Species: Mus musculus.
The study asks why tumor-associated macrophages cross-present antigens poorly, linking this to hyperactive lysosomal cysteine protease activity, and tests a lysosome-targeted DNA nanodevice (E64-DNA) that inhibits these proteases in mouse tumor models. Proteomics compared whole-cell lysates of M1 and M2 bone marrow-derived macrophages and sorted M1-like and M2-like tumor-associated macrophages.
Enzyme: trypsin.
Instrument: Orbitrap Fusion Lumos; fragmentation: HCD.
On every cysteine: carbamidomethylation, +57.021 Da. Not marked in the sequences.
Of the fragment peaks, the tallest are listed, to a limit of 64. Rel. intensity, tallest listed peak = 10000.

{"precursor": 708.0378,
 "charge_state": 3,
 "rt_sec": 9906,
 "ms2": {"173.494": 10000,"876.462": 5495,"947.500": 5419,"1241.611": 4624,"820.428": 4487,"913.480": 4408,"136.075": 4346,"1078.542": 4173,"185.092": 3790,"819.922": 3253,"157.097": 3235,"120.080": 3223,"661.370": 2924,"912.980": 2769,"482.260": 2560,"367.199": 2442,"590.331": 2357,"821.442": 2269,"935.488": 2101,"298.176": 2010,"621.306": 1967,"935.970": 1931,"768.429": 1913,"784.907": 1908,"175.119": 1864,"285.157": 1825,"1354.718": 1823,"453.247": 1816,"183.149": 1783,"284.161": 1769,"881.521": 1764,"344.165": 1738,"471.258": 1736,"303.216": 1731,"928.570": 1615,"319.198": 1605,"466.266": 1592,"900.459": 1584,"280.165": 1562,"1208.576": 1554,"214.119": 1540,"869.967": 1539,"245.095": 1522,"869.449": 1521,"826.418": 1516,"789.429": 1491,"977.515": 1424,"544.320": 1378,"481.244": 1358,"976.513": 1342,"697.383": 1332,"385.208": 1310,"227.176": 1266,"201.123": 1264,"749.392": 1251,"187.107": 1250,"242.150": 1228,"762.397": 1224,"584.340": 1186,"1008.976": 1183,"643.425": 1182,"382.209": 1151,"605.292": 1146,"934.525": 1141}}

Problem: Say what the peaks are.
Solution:
175.119  y1 +R
303.216  y2 +K
590.331  y5 +SAE
661.370  y6 +A
789.429  y7 +Q
876.462  y8 +S
947.500  y9 +A
1078.542  y10 +M
1241.611  y11 +Y
621.306  y11++
819.922  y16++
869.449  y17++ +V
912.980  y18++ +S
185.092  b2 +SP
298.176  b3 +I
385.208  b4 +S
697.383  b8
768.429  b9 +A
881.521  b10 +I
280.165  b3-H2O
367.199  b4-H2O
466.266  b5-H2O
157.097  a2
201.123  internal IS
214.119  internal AAA
242.150  internal VAA
285.157  internal AAAA
136.075  immonium Y
820.428  y16++ isotope
913.480  y18++ isotope

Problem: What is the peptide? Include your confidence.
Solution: SPISVAAAAIYMASQASAEKR (confident)

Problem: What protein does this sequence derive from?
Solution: Transcription initiation factor IIB (Gtf2b, P62915), residues 249 to 269.

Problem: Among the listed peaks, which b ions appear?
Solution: b2, b3, b4, b8, b9 and b10.

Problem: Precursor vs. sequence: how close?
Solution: m/z (calc) = 708.0369; error = +1.3 ppm.

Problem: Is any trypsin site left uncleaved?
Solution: n = 1; after K20.